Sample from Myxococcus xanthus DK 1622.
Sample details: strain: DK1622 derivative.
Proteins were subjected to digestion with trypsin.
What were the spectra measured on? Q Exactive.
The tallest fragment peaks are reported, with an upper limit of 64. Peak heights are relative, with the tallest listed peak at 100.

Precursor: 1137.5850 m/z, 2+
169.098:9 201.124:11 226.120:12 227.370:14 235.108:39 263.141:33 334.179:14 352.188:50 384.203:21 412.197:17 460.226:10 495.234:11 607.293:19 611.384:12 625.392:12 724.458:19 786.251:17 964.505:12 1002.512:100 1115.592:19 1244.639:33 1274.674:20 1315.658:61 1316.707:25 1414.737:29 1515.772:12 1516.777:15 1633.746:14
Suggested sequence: YALPAGWTVAELPQAVEETTK (90%)
PTMs: none; Chemical formula: C104H160N24O33; Theoretical neutral mass: 2273.1580 Da; Explained intensity: 57%; Bond coverage: 8 of 20; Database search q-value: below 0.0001; From protein: Conserved domain protein (MXAN_1193, Q1DD21); Residues: 1134-1154; Organism: Myxococcus xanthus; Neutral mass: 2273.155 Da; Residues the ladder does not order: Y1-A2, L3-W7, P13-V16, E17-K21
Ions assigned: internal PA = 169.098, internal TV = 201.124, internal PQ = 226.120, b2 = 235.108, internal PAGW = 412.197, y5 = 607.293, y9 = 1002.512, y10 = 1115.592, y11 = 1244.639, y12 = 1315.658, y13 = 1414.737, y14 = 1515.772, y14 isotope = 1516.777